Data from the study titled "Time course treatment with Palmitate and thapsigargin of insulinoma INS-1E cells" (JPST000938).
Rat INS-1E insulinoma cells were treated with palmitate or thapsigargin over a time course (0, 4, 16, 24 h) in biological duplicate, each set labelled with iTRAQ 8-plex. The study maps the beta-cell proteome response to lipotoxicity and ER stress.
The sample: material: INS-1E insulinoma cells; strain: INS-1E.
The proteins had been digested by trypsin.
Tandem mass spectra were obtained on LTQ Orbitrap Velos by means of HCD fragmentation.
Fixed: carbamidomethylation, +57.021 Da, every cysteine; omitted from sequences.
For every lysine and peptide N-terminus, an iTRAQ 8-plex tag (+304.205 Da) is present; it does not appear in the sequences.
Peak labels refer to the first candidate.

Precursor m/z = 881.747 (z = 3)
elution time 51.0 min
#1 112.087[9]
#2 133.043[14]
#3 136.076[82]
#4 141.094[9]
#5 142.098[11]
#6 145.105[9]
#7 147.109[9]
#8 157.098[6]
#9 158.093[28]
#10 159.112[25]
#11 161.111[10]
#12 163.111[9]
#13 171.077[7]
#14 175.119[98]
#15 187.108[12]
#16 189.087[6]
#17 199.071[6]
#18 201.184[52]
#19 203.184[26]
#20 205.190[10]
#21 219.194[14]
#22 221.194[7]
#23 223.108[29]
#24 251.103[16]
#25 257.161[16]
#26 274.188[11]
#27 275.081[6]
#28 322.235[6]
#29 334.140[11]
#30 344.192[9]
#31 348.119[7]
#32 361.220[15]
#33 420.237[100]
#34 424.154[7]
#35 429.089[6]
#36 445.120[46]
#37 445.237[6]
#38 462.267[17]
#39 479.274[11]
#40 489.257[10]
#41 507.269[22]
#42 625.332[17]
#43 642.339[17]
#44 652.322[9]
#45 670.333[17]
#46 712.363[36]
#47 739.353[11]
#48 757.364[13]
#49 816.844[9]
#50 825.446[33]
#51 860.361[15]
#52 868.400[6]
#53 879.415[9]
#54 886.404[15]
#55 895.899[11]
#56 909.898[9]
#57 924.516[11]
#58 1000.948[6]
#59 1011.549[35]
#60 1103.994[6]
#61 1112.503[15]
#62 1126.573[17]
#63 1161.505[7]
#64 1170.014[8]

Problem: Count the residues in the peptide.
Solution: Residue count: 20.

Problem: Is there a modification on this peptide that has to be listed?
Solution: None to report.

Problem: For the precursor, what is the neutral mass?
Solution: Mass (neutral) 2642.219 Da, computed as (m/z − 1.00728) × 3.

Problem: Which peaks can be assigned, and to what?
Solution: imm. R-NH3 (112.087); imm. C(cam) (133.043); imm. Y (136.076); y1-NH3 (158.093); int. SV-CO (159.112); int. TS-H2O (171.077); y1 (175.119); int. SV (187.108); int. TS (189.087); int. SY-CO (223.108); int. SY (251.103); y2-NH3 (257.161); y2 (274.188); int. CN (275.081); y3-NH3 (344.192); y3 (361.220); b1 (420.237); y4-NH3 (445.237); y4 (462.267); a2 (479.274); b2-H2O (489.257); b2 (507.269); y5 (625.332); a3 (642.339); b3-H2O (652.322); b3 (670.333); y6 (712.363); b4-H2O (739.353); b4 (757.364); b11^2 (816.844); y7 (825.446); b12^2 (860.361); b5-H2O (868.400); y15^2 (879.415); b5 (886.404); b13^2 (909.898); y8 (924.516); b15-H2O^2 (1000.948); y9 (1011.549); y19-NH3^2 (1103.994); y19^2 (1112.503); y10 (1126.573)

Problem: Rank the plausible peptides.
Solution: DSYSECNSNRDSVLSYTSVR - 0.99

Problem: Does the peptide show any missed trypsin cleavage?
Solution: Missed sites: 1, after R10.

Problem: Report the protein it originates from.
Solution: Phosphatidylinositol 3,4,5-trisphosphate-dependent Rac exchanger 1 protein (Prex1, A0A8I6GLR6, Rattus norvegicus), residues 1155 to 1174 (not unique: other genes encoding it, 1).